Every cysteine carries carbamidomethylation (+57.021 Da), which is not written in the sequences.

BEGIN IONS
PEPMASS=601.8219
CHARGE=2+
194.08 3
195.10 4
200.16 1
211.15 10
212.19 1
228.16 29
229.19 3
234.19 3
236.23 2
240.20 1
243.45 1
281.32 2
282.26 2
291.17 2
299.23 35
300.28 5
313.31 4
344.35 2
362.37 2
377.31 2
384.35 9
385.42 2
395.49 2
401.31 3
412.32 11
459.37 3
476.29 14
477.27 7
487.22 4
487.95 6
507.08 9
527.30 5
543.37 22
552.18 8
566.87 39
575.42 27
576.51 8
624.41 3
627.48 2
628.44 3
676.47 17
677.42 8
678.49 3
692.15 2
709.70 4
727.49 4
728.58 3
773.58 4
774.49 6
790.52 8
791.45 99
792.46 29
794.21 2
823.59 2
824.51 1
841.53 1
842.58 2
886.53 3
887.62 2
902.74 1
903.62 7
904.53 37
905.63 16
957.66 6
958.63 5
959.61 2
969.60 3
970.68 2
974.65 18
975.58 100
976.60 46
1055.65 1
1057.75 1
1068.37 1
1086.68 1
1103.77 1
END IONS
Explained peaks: {"200.16": "a2", "211.15": "b2-17", "228.16": "b2", "234.19": "y2", "281.32": "b3-18", "282.26": "b3-17", "299.23": "b3", "344.35": "y3-18", "362.37": "y3", "384.35": "a4", "412.32": "b4", "459.37": "y4-17", "476.29": "y4", "527.30": "b5", "543.37": "y10-18^2", "575.42": "y5", "576.51": "y5 iso1", "628.44": "b6", "676.47": "y6", "677.42": "y6 iso1", "727.49": "b7", "774.49": "y7-17", "791.45": "y7", "792.46": "y7 iso1", "841.53": "b8", "886.53": "y8-18", "887.62": "y8-18 iso1", "904.53": "y8", "905.63": "y8 iso1", "969.60": "b9", "970.68": "b9 iso1", "975.58": "y9", "976.60": "y9 iso1"}
First choice: VQALN[+0.9840]TVNQSK
Reliability: 0.99
Mass error: -0.8 ppm | Cleavages seen: 8 of 10 | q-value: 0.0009 | Protein match: SH3 and PX domain-containing protein 2A (SH3PXD2A, Q5TCZ1) | Protein's organism: Homo sapiens | Neutral mass: 1201.629 Da | Residues the ladder does not order: V1-Q2, S10-K11

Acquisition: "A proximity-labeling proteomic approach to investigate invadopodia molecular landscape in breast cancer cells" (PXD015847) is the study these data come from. The sample was sourced from Homo sapiens. Sample conditions: strain: MDA-MB-231; material: cells; extract: avidin pulldown of biotinylated proteins. The proteins underwent trypsin digestion. Instrument used: LTQ Orbitrap Velos. Fragment tolerance: 0.5 m/z.